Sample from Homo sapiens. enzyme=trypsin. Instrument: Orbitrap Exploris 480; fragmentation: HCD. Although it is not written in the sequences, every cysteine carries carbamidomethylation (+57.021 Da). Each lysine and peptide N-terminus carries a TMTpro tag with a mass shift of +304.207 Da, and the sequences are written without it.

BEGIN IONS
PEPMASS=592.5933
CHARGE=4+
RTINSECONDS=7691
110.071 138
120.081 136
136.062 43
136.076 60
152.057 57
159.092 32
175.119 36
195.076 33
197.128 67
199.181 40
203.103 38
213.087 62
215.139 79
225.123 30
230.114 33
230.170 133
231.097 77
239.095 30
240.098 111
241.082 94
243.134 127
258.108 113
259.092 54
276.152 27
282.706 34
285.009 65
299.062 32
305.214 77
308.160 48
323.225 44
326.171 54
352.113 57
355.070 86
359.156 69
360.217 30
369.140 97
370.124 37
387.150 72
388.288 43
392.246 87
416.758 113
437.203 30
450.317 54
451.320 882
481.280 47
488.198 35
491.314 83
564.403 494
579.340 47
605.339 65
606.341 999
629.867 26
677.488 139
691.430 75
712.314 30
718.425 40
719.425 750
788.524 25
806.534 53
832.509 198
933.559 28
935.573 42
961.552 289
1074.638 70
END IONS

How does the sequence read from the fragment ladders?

From precursor m/z 592.5933 and charge 4+, the neutral mass comes to 2366.344 Da.

From the C-terminus, the y series, with water plus one proton (19.018) as its origin:
y1 451.320: +432.302 = K(+304.21)
y2 564.403: +113.083 = L/I
y3 677.488: +113.085 = L/I
y4 806.534: +129.046 = E
y5 935.573: +129.039 = E
Last y ion to MH+: 1431.78 = an unassigned stretch

b series read N-terminus first; origin at a proton (1.007):
b1 392.246: +391.239 = S with the terminal +304.21
b2 491.314: +99.068 = V
b3 606.341: +115.027 = D
b4 719.425: +113.084 = L/I
b5 832.509: +113.084 = L/I
b6 961.552: +129.043 = E
b7 1074.638: +113.086 = L/I

From b 1074.638, y 935.573 and the neutral mass: 358.15 = an unassigned stretch

These steps get as far as SVDLLEL<gap 358.15>EELLK, leaving the gaps open. I and L are not distinguished.

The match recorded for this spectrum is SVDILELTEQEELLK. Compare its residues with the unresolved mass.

358.15 = TEQ (calculated 358.149)
Whole peptide: calculated 2366.344 Da, measured 2366.344.

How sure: 99%
Fragment annotation: y1 = 451.320 | y2 = 564.403 | y2^2+ = 282.706 | y3 = 677.488 | y4 = 806.534 | y5 = 935.573 | b1 = 392.246 | b2 = 491.314 | b3 = 606.341 | b4 = 719.425 | b5 = 832.509 | b6 = 961.552 | b7 = 1074.638 | y4-18 = 788.524 | a4 = 691.430 | a6 = 933.559 | int(LT-18) = 197.128 | int(TE-28) = 203.103 | int(TE-18) = 213.087 | int(LT) = 215.139 | int(LE-18) = 225.123 | int(EQ-28) = 230.114 | int(TE) = 231.097 | int(EQ-18) = 240.098 | int(EE-18) = 241.082 | int(LE) = 243.134 | int(EQ) = 258.108 | int(EE) = 259.092 | int(TEQ) = 359.156 | int(EQE-18) = 369.140 | int(EQE) = 387.150 | int(TEQE) = 488.198 | whole tag = 305.214